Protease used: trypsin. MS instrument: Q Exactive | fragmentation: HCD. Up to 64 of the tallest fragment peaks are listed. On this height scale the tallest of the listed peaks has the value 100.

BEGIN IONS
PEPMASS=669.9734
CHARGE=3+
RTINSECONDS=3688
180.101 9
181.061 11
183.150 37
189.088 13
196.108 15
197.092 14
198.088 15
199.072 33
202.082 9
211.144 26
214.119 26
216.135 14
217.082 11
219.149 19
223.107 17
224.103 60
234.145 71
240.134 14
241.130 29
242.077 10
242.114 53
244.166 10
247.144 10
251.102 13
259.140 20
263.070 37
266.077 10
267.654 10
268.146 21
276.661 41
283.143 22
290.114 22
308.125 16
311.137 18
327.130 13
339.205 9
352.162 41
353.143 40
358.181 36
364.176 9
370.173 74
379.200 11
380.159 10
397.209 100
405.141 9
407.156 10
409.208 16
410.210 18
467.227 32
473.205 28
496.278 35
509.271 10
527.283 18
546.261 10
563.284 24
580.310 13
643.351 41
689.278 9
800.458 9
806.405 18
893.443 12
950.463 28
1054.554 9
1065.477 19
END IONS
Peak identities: 234.145 (y2 +SK) | 397.209 (y3 +Y) | 496.278 (y4 +V) | 643.351 (y5 +F) | 806.405 (y6 +Y) | 893.443 (y7 +S) | 950.463 (y8 +G) | 242.114 (b2 +[+26.0157]-NT) | 370.173 (b3 +Q) | 467.227 (b4 +P) | 580.310 (b5 +I) | 216.135 (y2-H2O) | 379.200 (y3-H2O) | 224.103 (b2-H2O) | 352.162 (b3-H2O) | 353.143 (b3-NH3) | 563.284 (b5-NH3) | 214.119 (a2) | 183.150 (PI-CO internal) | 189.088 (DT-CO internal) | 199.072 (DT-H2O internal) | 211.144 (PI internal) | 217.082 (DT internal) | 219.149 (FV-CO internal) | 223.107 (SY-CO internal) | 247.144 (FV internal) | 251.102 (SY internal) | 263.070 (M[+15.9949]D internal) | 283.143 (YF-CO internal) | 290.114 (GSY-H2O internal) | 308.125 (GSY internal) | 311.137 (YF internal) | 339.205 (QPI internal) | 358.181 (PIM[+15.9949] internal) | 410.210 (YFV internal) | 473.205 (PIM[+15.9949]D internal) | 689.278 (PIM[+15.9949]DTD internal)
Proposed sequence: [+26.0157]-NTQPIM[+15.9949]DTDGSYFVYSK - 90%
Monoisotopic mass: 2006.8932 Da; Error: +2.6 ppm; Share of listed intensity explained: 74%; Bond coverage: 11 of 16; Observed mass: 2006.898 Da; Residues the ladder does not order: N1-T2, M6-D9, S16-K17